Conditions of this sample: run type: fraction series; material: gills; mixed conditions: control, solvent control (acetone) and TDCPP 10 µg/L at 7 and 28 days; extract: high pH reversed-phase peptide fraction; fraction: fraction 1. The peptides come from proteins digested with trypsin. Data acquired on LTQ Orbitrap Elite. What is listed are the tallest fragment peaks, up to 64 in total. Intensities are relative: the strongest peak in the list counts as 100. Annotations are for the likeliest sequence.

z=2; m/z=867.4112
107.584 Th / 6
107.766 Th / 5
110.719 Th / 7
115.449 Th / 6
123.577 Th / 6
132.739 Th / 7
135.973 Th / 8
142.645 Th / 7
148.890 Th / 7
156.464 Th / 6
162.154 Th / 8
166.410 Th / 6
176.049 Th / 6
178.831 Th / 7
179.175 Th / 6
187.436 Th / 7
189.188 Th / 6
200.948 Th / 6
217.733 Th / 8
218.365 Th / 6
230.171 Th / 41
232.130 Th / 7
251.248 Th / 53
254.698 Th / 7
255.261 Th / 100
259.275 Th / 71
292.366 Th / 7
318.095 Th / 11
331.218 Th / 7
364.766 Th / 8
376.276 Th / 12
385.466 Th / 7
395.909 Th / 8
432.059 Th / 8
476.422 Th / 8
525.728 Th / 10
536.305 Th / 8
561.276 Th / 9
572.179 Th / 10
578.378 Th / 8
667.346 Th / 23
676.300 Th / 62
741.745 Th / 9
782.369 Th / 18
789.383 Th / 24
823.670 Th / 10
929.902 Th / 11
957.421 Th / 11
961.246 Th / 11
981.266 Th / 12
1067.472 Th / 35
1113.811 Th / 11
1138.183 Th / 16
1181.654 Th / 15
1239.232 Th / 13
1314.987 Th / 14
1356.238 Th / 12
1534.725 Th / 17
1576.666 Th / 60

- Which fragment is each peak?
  {"cleaved tag": 230.171, "internal SDD": 318.095, "a1": 331.218, "y1": 376.276, "y2": 536.305, "b3": 561.276, "y3": 667.346, "b4": 676.300, "y4": 782.369, "b5": 789.383, "b7": 1067.472}

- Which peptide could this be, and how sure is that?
    (tmt)-ESDDIYDMC(cam)K(tmt), probability 99%